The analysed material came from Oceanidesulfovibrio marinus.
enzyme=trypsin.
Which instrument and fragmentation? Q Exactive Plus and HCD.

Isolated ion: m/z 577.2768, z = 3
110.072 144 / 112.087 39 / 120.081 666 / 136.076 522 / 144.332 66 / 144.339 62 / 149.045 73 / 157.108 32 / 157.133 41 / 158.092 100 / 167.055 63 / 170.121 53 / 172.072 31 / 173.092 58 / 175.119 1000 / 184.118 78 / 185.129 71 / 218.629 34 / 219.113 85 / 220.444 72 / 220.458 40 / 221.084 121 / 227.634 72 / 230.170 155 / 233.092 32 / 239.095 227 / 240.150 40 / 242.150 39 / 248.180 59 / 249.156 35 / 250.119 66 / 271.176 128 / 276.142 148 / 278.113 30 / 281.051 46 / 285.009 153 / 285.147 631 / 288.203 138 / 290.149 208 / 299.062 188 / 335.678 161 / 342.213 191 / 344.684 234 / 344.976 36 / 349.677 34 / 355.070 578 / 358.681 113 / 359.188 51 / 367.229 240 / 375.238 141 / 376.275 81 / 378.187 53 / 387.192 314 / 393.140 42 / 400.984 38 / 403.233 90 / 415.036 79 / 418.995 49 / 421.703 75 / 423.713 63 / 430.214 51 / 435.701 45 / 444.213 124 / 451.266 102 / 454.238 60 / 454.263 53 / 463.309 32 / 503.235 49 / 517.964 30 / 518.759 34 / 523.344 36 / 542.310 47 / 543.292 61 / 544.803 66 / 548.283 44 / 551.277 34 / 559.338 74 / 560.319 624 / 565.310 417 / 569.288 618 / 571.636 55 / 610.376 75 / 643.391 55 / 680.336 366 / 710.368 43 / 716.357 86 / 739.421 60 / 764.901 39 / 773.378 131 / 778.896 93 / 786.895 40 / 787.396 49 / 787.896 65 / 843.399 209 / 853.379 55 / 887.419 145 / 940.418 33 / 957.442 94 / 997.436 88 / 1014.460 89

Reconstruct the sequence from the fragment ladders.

The precursor ion (m/z 577.2768, charge 3+) has a neutral mass of 1728.809 Da.

Starting from water plus a proton (19.018), the y series reads from the C-terminus:
y1 175.119: +156.101 = R
y2 288.203: +113.084 = L/I
y3 451.266: +163.063 = Y
y4 565.310: +114.044 = N
y5 680.336: +115.026 = D
y6 843.399: +163.063 = Y
y7 957.442: +114.043 = N
y8 1014.460: +57.018 = G
Going from the last y ion to the whole peptide (MH+): 715.36 = residues not identified by this step

Reading the b ions from the N-terminus, with a proton (1.007) as the start:
b1 367.229: +366.222 = H with the terminal +229.16
b2 454.263: +87.034 = S
b3 569.288: +115.025 = D
b4 716.357: +147.069 = F
b5 773.378: +57.021 = G
b6 887.419: +114.041 = N

Sequence matched: (+229.16)-HSDFGNYDNYIR (theoretical mass 1728.806 Da). Caveat: nothing in these steps tells L from I.

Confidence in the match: almost certain, 99%
Fragment ions: 175.12 = y1; 288.20 = y2; 451.27 = y3; 565.31 = y4; 680.34 = y5; 843.40 = y6; 957.44 = y7; 1014.46 = y8; 367.23 = b1; 184.12 = b1^2+; 454.26 = b2; 227.63 = b2^2+; 569.29 = b3; 285.15 = b3^2+; 716.36 = b4; 358.68 = b4^2+; 773.38 = b5; 387.19 = b5^2+; 887.42 = b6; 444.21 = b6^2+; 157.11 = y1-H2O; 158.09 = y1-NH3; 271.18 = y2-NH3; 548.28 = y4-NH3; 940.42 = y7-NH3; 997.44 = y8-NH3; 218.63 = b2-H2O^2+; 551.28 = b3-H2O; 276.14 = b3-H2O^2+; 349.68 = b4-H2O^2+; 378.19 = b5-H2O^2+; 435.70 = b6-NH3^2+; 172.07 = int(GN); 250.12 = int(NY-CO); 278.11 = int(NY); 393.14 = int(NYD); 110.07 = H immonium; 112.09 = R-NH3 immonium; 120.08 = F immonium; 136.08 = Y immonium; 230.17 = tag ion